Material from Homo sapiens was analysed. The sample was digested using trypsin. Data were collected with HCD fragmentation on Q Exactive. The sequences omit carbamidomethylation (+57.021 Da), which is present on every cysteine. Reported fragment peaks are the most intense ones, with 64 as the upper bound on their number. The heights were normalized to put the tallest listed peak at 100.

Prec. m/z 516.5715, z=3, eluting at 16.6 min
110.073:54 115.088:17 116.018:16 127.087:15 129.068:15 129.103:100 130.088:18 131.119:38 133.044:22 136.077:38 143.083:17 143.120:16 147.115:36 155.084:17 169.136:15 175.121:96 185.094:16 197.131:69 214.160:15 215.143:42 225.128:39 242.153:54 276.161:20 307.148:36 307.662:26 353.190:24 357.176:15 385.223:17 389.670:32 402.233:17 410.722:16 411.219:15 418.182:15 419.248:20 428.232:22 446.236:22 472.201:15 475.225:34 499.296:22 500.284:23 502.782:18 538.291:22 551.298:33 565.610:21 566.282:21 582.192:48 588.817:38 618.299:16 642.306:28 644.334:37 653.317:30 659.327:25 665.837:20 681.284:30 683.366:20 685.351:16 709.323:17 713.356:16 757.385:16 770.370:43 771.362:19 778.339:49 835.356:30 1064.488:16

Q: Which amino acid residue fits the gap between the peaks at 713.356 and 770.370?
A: For a gap of 57.014, the match is glycine (G), with residue mass 57.021.

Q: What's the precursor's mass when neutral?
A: A neutral mass of 1546.693 Da follows from (m/z − 1.00728) × 3.

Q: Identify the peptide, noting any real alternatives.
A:
1. IRDPCAGPVCDCK (prob. 99%)

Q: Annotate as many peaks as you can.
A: 127.087 b(2)-NH3 2+; 129.103 y(1)-H2O; 130.088 y(1)-NH3; 133.044 Imm-C(cam); 147.115 y(1); 307.148 y(2); 357.176 b(6) 2+; 385.223 b(3); 389.670 y(6) 2+; 418.182 y(7) 2+; 642.306 b(5); 681.284 y(5); 685.351 a(6); 713.356 b(6); 770.370 b(7); 778.339 y(6); 835.356 y(7)